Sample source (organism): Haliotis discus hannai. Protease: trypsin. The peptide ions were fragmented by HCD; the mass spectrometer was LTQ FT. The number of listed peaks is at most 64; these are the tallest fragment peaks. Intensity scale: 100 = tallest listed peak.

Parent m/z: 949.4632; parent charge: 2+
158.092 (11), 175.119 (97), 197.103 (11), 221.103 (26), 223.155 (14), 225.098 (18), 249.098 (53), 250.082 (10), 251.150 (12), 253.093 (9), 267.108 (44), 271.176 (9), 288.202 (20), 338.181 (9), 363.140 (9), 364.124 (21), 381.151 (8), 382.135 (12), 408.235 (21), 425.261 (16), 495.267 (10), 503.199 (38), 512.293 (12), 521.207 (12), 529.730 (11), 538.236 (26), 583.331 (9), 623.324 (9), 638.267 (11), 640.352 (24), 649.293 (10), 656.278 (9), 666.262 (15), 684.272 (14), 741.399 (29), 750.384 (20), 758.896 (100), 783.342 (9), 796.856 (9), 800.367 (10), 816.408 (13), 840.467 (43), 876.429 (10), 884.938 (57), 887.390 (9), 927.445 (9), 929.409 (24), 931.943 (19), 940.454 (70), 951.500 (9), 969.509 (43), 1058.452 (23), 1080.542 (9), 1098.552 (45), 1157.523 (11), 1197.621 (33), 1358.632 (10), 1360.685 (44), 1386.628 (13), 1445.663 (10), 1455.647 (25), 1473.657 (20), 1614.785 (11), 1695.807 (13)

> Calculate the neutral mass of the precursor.
The value is 1896.912 Da, the product of (m/z − 1.00728) and 2.

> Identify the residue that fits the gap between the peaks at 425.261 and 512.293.
With a residue mass of 87.032, serine (S) matches the gap of 87.032.

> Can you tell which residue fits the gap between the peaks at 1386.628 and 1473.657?
The residue mass of serine (S) is 87.032, which matches the gap of 87.029.

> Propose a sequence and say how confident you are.
EHDRYVEEVTGASHIR
Confidence: 0.99
Other candidates: none in contention

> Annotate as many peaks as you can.
158.092 = y1-NH3 | 175.119 = y1 | 197.103 = int(SH-CO) | 223.155 = int(HI-CO) | 225.098 = int(SH) | 249.098 = b2-H2O | 251.150 = int(HI) | 253.093 = int(HD) | 267.108 = b2 | 271.176 = y2-NH3 | 288.202 = y2 | 338.181 = int(SHI) | 364.124 = b3-H2O | 382.135 = b3 | 408.235 = y3-NH3 | 425.261 = y3 | 495.267 = y4-NH3 | 512.293 = y4 | 521.207 = b4-NH3 | 529.730 = b8++ | 538.236 = b4 | 583.331 = y5 | 623.324 = y6-NH3 | 640.352 = y6 | 649.293 = b11-H2O++ | 684.272 = b5-NH3 | 741.399 = y7 | 750.384 = y13-NH3++ | 758.896 = y13++ | 783.342 = b6-NH3 | 796.856 = b14-H2O++ | 800.367 = b6 | 816.408 = y14++ | 840.467 = y8 | 876.429 = y15-NH3++ | 884.938 = y15++ | 929.409 = b7 | 940.454 = precursor-H2O++ | 951.500 = y9-H2O | 969.509 = y9 | 1058.452 = b8 | 1080.542 = y10-H2O | 1098.552 = y10 | 1157.523 = b9 | 1197.621 = y11 | 1358.632 = a12 | 1360.685 = y12 | 1386.628 = b12 | 1445.663 = a13 | 1455.647 = b13-H2O | 1473.657 = b13 | 1614.785 = y14-NH3

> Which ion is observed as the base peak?
Ion y13++ is the peak at m/z 758.896: the last 13 residues (RYVEEVTGASHIR), charge 2+.

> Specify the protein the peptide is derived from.
Hemocyanin type 1 (A0A7R6RYX0), residues 1261 to 1276.